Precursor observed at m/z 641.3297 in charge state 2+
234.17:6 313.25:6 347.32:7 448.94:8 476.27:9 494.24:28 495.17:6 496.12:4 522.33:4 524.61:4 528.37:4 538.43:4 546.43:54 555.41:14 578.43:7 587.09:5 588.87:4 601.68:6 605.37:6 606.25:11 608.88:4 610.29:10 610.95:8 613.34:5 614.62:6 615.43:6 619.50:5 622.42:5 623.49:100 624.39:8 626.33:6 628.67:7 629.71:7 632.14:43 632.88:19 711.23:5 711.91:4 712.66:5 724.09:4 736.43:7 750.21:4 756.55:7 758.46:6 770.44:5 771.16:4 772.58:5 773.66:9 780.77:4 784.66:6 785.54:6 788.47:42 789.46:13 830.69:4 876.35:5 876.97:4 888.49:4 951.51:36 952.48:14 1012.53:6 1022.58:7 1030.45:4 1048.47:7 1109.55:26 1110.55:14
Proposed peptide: ATSAYFFFLSK, probability 99%
PTMs: none
Molecular formula: C64H88N12O16
Precursor error: +0.6 ppm
Intensity explained: 48%
Residues whose order the peaks leave open: S10-K11
Fragment matches: 234.17 -> y(2), 347.32 -> y(3), 788.47 -> y(6), 951.51 -> y(7), 1022.58 -> y(8), 1109.55 -> y(9), 555.41 -> y(9)++, 606.25 -> y(10)++, 1048.47 -> b(9), 546.43 -> y(9)-H2O++, 313.25 -> b(4)-H2O, 1030.45 -> b(9)-H2O, 613.34 -> a(6), 494.24 -> b(5) or y(4), 632.14 -> prec-H2O++, 789.46 -> y(6) isotope, 952.48 -> y(7) isotope, 1110.55 -> y(9) isotope

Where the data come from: The analysed material came from Magallana gigas. Sample conditions: material: gill mitochondria; extract: phosphoprotein-enriched mitochondrial proteins. The digestion used trypsin. The fragment scans are low resolution (about ±0.5 m/z).